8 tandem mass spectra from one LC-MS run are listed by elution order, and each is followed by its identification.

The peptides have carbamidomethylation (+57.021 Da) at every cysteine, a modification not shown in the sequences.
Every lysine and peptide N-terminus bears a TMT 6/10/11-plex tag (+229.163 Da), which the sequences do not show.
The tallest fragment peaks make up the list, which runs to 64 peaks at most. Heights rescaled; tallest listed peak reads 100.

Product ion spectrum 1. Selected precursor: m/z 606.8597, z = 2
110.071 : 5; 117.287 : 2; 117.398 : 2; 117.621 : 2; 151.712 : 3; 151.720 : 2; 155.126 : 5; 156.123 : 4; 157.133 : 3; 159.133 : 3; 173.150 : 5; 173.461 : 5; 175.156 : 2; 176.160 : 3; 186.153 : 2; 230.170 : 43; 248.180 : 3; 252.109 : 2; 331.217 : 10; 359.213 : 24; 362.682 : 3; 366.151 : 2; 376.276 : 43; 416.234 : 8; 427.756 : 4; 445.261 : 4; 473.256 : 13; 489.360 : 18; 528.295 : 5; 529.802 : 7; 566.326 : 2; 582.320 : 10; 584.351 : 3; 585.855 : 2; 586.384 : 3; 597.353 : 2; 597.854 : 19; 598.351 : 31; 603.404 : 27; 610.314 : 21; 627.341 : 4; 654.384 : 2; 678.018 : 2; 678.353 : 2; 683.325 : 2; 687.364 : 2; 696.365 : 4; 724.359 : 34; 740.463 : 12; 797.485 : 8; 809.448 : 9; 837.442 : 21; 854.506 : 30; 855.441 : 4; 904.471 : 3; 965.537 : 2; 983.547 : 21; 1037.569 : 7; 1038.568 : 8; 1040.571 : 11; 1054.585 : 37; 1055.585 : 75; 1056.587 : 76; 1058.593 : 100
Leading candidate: EGGHNIK
Confidence: firm, 99%
Peak annotations:
imm. H	110.071
whole tag	230.170
internal HN	252.109
a1	331.217
b1	359.213
b5++	362.682
internal GGHN	366.151
y1	376.276
b2	416.234
y6++	427.756
a3	445.261
b3	473.256
y2	489.360
a4	582.320
parent-H2O++	597.854
parent-NH3++	598.351
y3	603.404
b4	610.314
a5	696.365
b5	724.359
y4	740.463
y5	797.485
a6	809.448
b6	837.442
y6	854.506

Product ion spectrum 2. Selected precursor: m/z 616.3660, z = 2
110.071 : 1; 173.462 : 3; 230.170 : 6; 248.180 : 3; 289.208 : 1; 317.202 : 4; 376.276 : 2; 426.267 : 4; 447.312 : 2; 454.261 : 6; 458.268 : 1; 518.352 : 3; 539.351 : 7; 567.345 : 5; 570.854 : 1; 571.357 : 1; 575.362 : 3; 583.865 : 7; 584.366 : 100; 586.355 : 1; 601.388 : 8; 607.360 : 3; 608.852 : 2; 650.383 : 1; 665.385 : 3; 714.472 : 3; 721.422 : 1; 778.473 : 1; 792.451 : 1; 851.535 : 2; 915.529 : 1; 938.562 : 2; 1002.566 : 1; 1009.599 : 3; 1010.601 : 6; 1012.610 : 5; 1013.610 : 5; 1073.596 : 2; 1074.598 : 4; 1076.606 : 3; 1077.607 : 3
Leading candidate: SHIM[Oxidation]AAK
Confidence: firm, 99%
Peak annotations:
imm. H	110.071
whole tag	230.170
a1	289.208
b1	317.202
y1	376.276
a2	426.267
y2	447.312
b2	454.261
y6++	458.268
y3	518.352
a3	539.351
b3	567.345
parent-CH4SO++	584.366
y4-CH4SO	601.388
parent-H2O++	607.360
b4-CH4SO	650.383
y4	665.385
y5-CH4SO	714.472
b5-CH4SO	721.422
y5	778.473
y6-CH4SO	851.535
y6	915.529

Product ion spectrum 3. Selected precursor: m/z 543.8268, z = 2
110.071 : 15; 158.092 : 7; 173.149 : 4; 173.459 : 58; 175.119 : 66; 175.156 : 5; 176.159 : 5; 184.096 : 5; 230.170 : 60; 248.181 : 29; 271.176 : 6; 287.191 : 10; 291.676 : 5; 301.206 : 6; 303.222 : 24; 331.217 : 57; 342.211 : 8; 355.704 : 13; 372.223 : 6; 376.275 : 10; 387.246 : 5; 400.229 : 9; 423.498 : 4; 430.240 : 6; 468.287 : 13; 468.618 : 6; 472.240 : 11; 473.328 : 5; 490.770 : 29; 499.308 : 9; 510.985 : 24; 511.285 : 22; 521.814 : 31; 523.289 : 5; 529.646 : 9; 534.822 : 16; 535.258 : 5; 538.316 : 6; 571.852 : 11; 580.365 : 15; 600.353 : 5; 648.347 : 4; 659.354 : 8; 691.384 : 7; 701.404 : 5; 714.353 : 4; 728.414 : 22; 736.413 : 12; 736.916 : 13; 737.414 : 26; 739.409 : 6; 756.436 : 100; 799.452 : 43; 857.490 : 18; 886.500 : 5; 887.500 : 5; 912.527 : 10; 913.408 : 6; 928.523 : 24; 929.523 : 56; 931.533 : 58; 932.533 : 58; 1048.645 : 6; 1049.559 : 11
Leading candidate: TPATQAIR
Confidence: firm, 98%
Peak annotations:
y1-NH3	158.092
y1	175.119
whole tag	230.170
y2-NH3	271.176
a1	303.222
b1	331.217
y3-NH3	342.211
b3	499.308
parent-H2O++	534.822
b4	600.353
b5	728.414
y7-NH3	739.409
y7	756.436
b6	799.452
b7	912.527

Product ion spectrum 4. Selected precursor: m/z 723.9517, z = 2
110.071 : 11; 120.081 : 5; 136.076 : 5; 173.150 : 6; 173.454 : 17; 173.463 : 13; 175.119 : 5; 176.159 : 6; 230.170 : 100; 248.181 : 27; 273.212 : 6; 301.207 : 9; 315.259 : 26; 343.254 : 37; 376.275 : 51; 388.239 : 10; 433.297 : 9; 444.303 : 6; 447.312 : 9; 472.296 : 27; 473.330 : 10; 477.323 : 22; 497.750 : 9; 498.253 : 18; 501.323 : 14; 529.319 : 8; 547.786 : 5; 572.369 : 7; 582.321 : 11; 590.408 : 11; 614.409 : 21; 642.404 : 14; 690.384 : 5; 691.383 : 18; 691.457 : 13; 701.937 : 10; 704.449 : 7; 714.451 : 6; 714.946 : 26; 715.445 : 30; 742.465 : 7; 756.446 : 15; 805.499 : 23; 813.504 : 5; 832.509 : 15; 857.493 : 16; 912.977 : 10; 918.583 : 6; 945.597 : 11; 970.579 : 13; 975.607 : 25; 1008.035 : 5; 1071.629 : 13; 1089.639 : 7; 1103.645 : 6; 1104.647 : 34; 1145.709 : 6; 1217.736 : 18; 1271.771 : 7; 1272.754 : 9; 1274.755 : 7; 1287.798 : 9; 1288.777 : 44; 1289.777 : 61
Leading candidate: IEGLNTLTK
Confidence: firm, 99%
Peak annotations:
whole tag	230.170
a1	315.259
b1	343.254
y1	376.275
a2	444.303
b2	472.296
y2	477.323
a3	501.323
b3	529.319
y3	590.408
a4	614.409
b4	642.404
y4	691.457
parent-H2O++	714.946
parent-NH3++	715.445
b5	756.446
y5	805.499
b6	857.493
y6	918.583
b7	970.579
y7	975.607
b8	1071.629
y8	1104.647

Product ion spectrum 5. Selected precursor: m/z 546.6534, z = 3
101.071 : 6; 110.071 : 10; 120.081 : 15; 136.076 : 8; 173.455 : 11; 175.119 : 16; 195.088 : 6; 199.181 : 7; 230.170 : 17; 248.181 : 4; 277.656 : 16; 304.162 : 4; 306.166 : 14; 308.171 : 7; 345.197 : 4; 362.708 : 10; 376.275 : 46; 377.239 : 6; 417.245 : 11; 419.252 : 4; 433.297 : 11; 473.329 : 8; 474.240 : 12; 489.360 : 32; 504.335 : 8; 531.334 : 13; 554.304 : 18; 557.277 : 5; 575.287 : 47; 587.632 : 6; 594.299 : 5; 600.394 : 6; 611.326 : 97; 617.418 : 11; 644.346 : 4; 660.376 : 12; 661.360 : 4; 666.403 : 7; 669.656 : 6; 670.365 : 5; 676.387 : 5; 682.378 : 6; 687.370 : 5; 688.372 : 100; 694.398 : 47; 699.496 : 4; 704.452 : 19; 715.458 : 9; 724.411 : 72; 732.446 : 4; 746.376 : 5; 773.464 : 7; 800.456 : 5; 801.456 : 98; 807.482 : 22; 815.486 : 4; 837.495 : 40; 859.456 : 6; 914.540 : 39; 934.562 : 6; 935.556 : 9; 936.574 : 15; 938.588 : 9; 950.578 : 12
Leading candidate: EDTLLLIGHLER
Confidence: firm, 99%
Peak annotations:
imm. H	110.071
y1	175.119
internal GH	195.088
whole tag	230.170
y4++	277.656
y2	304.162
y5++	306.166
internal IGH	308.171
y6++	362.708
y3	417.245
y7++	419.252
b2	474.240
y4	554.304
b3-H2O	557.277
b3	575.287
y5-NH3	594.299
y5	611.326
a4	660.376
b4-H2O	670.365
b4	688.372
y6	724.411
a5	773.464
b5	801.456
y7	837.495
b6	914.540
y8	950.578

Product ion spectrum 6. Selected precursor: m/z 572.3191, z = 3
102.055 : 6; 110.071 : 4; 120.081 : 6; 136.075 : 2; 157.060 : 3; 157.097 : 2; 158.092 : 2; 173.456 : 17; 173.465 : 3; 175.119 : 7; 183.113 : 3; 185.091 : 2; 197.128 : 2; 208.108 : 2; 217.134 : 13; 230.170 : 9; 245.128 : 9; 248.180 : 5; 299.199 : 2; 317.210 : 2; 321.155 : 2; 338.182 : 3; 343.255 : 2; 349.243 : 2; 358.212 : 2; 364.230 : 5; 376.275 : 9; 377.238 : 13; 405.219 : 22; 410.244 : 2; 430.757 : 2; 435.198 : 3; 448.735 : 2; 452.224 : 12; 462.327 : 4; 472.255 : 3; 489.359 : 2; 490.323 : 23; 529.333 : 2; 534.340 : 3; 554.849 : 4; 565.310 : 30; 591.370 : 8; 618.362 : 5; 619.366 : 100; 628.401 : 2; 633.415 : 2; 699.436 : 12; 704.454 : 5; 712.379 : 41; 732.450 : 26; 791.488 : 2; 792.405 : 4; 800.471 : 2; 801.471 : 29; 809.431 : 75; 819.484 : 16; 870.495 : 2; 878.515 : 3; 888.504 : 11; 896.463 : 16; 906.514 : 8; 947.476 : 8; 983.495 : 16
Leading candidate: FLEISSPFLNYR
Confidence: firm, 99%
Peak annotations:
imm. E	102.055
imm. F	120.081
imm. Y	136.075
internal SP-CO	157.097
y1-NH3	158.092
y1	175.119
internal SP	185.091
internal PF-CO	217.134
whole tag	230.170
internal PF	245.128
y2-NH3	321.155
y2	338.182
a1	349.243
internal PFL	358.212
b1	377.238
y6++	405.219
y3-NH3	435.198
y7++	448.735
y3	452.224
a2	462.327
internal PFLN	472.255
b2	490.323
y4	565.310
a3	591.370
b3	619.366
a4	704.454
y5	712.379
b4	732.450
a5	791.488
y6-NH3	792.405
b5-H2O	801.471
y6	809.431
b5	819.484
a6	878.515
b6-H2O	888.504
y7	896.463
b6	906.514
y8	983.495

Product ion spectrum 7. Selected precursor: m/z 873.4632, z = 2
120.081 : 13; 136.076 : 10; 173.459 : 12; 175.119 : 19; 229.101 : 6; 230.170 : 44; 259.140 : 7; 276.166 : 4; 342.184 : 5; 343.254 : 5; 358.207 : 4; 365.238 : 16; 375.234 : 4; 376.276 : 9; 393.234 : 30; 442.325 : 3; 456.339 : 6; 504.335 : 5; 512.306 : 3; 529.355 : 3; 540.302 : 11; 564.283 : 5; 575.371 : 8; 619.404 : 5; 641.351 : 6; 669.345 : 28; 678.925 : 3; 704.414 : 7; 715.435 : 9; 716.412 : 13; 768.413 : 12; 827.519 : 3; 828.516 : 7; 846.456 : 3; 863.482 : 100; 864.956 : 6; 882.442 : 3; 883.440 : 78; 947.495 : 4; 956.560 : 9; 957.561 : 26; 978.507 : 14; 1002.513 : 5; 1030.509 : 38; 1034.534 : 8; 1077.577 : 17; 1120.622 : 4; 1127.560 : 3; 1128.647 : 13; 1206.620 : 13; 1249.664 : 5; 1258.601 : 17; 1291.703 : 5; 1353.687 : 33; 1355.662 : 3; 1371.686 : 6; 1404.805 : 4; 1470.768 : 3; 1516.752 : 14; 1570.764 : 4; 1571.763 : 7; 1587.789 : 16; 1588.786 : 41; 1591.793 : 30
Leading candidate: YFEVDFPMIVTR
Confidence: firm, 99%
Peak annotations:
imm. F	120.081
imm. Y	136.076
y1	175.119
internal PM	229.101
whole tag	230.170
y2-NH3	259.140
y2	276.166
internal PMI	342.184
y3-NH3	358.207
a1	365.238
y3	375.234
b1	393.234
a2	512.306
b2	540.302
a3	641.351
b3	669.345
y6	716.412
b4	768.413
y7-NH3	846.456
y7	863.482
parent-NH3++	864.956
b5	883.440
y8	978.507
a6	1002.513
b6	1030.509
y9	1077.577
b7	1127.560
y10	1206.620
b8	1258.601
y11	1353.687
b9	1371.686

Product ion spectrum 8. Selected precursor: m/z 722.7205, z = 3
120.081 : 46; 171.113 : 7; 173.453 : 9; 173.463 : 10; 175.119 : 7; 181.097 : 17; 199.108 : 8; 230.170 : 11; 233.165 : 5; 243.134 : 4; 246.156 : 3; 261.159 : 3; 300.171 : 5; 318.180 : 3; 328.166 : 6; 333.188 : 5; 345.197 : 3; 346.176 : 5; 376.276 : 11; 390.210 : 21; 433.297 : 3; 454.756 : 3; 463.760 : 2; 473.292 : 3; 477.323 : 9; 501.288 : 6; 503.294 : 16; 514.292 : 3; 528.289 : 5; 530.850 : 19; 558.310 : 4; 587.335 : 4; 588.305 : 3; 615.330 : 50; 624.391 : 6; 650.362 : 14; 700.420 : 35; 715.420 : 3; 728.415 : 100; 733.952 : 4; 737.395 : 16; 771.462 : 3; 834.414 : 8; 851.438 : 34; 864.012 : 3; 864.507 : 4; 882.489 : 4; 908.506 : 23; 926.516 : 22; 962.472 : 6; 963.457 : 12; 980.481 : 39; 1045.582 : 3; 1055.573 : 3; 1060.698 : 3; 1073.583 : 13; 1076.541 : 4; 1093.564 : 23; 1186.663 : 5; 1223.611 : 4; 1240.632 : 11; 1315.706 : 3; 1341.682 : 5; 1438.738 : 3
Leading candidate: DGVGGLPTFLENSFIGSAR
Confidence: firm, 99%
Peak annotations:
imm. F	120.081
internal GL	171.113
y1	175.119
internal PT-H2O	181.097
internal PT	199.108
whole tag	230.170
internal FL-CO	233.165
internal LE	243.134
y2	246.156
internal FL	261.159
internal FIG	318.180
internal PTF-H2O	328.166
y3	333.188
b1	345.197
internal PTF	346.176
y4	390.210
a3	473.292
b3	501.288
y5	503.294
b4	558.310
a5	587.335
internal PTFLE	588.305
b5	615.330
y6	650.362
a6	700.420
b6	728.415
y7	737.395
y8-NH3	834.414
y8	851.438
b8-H2O	908.506
b8	926.516
y9-H2O	962.472
y9-NH3	963.457
y9	980.481
a9	1045.582
b9-H2O	1055.573
b9	1073.583
y10-NH3	1076.541
y10	1093.564
b10	1186.663
y11-NH3	1223.611
y11	1240.632
b11	1315.706
y12	1341.682
y13	1438.738

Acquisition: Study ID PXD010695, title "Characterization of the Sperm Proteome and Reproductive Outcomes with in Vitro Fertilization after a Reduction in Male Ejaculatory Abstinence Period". The sample was prepared from Homo sapiens. Protein cleavage by trypsin. Fragmentation by HCD; spectra measured on Orbitrap Fusion.